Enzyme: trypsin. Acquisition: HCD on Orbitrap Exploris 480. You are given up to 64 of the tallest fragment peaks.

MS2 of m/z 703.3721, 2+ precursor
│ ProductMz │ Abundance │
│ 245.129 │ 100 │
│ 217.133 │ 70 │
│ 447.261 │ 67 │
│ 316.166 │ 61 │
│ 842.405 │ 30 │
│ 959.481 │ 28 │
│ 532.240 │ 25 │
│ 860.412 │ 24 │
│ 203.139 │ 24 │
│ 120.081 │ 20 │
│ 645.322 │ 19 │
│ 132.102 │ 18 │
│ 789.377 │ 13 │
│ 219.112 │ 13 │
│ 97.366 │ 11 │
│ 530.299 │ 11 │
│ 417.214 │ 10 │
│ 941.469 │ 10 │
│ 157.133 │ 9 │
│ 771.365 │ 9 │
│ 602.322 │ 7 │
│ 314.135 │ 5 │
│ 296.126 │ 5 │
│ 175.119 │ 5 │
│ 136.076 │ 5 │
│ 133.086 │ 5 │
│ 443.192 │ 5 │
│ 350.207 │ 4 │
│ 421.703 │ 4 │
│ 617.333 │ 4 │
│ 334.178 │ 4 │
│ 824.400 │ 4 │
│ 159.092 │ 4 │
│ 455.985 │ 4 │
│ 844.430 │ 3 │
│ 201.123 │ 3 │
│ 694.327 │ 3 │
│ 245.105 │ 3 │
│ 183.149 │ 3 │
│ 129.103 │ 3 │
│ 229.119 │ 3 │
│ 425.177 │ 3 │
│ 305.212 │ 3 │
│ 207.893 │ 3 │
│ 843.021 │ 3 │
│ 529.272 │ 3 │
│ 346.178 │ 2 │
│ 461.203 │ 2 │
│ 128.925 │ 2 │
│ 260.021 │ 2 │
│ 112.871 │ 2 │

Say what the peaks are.
mz,ion
120.08,immonium F
132.10,y1
203.14,y2
217.13,int. PF-CO
219.11,int. FA
245.13,int. PF
296.13,b3-H2O
314.14,b3
316.17,int. PFA
346.18,int. PTF
350.21,y3
417.21,int. PTFA
443.19,b4-H2O
447.26,y4
461.20,b4
530.30,int. PTFAL
532.24,b5
617.33,a6
645.32,b6
771.37,b8-H2O
789.38,b8
842.41,b9-H2O
860.41,b9
941.47,b10-H2O
959.48,b10

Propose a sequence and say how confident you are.
DPTFALGSAVPFAL
Match confidence: high
Other candidates: n/a

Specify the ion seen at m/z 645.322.
m/z 645.322, ion b6, the first 6 residues (DPTFAL), charge 1+.

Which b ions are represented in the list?
b3, b4, b5, b6, b8, b9 and b10.

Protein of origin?
TRAP dicarboxylate transporter-DctP subunit (Pden_1563, A1B2B9), residues 114 to 127.

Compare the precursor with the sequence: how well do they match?
Taking 703.3717 as the calculated m/z, the error equals +0.5 ppm.